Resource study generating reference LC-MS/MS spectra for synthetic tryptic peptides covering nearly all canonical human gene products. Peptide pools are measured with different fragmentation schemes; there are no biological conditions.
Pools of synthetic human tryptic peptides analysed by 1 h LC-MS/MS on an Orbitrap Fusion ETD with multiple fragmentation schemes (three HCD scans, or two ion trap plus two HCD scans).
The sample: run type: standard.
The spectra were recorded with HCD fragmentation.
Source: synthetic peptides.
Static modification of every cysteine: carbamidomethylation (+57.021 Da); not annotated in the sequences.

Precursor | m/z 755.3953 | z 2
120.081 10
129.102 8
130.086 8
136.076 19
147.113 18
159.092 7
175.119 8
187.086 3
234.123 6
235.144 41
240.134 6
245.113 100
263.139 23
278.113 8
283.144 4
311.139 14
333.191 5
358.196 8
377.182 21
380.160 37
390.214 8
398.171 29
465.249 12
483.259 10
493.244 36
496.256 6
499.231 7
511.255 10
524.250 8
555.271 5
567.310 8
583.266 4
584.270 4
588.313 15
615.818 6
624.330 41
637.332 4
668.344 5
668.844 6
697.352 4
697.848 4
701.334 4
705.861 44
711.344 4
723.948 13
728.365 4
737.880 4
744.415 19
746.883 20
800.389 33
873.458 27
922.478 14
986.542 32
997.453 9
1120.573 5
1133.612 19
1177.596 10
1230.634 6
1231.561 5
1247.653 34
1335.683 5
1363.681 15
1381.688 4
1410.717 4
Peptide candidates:
1. VYNFLERPTGWK, 99%
Share of listed intensity explained: 57%
Cleavages seen: 10 of 11
Order not fixed by the main ion series: P8-T9
Annotation:
y1 147.113
y2 333.191
y3 390.214
y5 588.313
y6 744.415
y7 873.458
y8 986.542
y9 1133.612
y9^2+ 567.310
y10 1247.653
y10^2+ 624.330
y11 1410.717
y11^2+ 705.861
b2 263.139
b3 377.182
b4 524.250
b5 637.332
b7 922.478
b9 1120.573
b10 1177.596
b11 1363.681
y1-H2O 129.102
y1-NH3 130.086
y10-NH3 1230.634
y10-NH3^2+ 615.818
y11-NH3^2+ 697.352
a2 235.144
a4 496.256
a11 1335.683
parent-NH3^2+ 746.883
YN internal 278.113
Imm-F 120.081
Imm-Y 136.076
Imm-W 159.092
y11-NH3^2+ 13C 697.848